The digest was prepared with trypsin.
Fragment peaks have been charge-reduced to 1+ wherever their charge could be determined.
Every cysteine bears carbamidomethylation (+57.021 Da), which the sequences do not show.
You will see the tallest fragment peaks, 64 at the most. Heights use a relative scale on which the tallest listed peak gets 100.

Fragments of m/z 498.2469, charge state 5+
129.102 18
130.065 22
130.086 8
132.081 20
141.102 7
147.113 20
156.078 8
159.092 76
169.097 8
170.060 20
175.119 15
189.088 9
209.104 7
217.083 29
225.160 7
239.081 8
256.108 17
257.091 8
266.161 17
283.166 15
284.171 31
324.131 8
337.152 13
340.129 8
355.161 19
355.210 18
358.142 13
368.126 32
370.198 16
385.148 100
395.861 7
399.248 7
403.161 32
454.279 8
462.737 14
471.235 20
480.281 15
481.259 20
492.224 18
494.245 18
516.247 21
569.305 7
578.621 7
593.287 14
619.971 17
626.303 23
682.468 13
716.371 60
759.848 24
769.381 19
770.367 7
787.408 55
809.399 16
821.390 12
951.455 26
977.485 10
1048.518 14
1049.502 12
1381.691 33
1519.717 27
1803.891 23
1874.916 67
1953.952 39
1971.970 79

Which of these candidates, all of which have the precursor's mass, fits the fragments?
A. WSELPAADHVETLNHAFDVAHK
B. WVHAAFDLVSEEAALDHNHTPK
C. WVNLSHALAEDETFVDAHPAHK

Candidate A. b and y ions that find a matching peak: 15 for A, 2 for B and 4 for C.

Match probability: 99%
Fragment annotation:
y1-H2O 129.10
y1-NH3 130.09
internal-PA-CO 141.10
y1 147.11
imm(W) 159.09
internal-PA 169.10
internal-SE-CO 189.09
internal-HA 209.10
internal-SE 217.08
b2-H2O 256.11
y2-H2O 266.16
y2 284.17
internal-ADH 324.13
internal-PAAD 355.16
y3 355.21
b3-H2O 385.15
b3 403.16
y4 454.28
y8^2+ 462.74
internal-PAADH 492.22
b4 516.25
y5 569.31
y6 716.37
y7 787.41
y14^2+ 809.40
b17-NH3^2+ 951.46
y18-H2O^2+ 977.49
y12 1381.69
y16 1803.89
y17 1874.92
y18-H2O 1953.95
y18 1971.97